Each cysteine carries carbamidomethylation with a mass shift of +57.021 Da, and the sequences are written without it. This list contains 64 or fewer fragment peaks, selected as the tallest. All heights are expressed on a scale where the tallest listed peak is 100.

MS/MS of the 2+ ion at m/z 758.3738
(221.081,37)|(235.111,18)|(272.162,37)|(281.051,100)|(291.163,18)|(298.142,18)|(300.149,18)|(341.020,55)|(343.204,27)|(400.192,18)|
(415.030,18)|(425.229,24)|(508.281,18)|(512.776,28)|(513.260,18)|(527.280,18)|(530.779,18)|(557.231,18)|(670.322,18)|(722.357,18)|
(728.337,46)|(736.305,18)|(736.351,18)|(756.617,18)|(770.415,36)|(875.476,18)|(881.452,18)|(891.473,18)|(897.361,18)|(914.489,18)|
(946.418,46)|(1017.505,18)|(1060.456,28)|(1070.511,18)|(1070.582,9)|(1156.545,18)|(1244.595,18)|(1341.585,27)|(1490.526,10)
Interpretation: TGLALNSMGPHFDR - 0.90
Molecular formula: C65H102N20O20S | Theoretical neutral mass: 1514.7300 Da | Backbone bonds with an ion: 5 of 13 | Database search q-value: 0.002 | Residues whose order the peaks leave open: T1-L3, S7-M8, G9-R14
Peak assignments: {"272.162": "b3+", "343.204": "b4+", "670.322": "y12-H2O++", "728.337": "y6+", "946.418": "y8+", "1060.456": "y9+", "1244.595": "y11+"}

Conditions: Source organism: Oncorhynchus mykiss. The sample: material: posterior intestinal mucosa; treatment: mock exposure (sterile tryptic soya broth); time: 3 days post exposure; extract: FASP tryptic digest. Digestion protease: trypsin. Instrument for these spectra: TripleTOF 5600.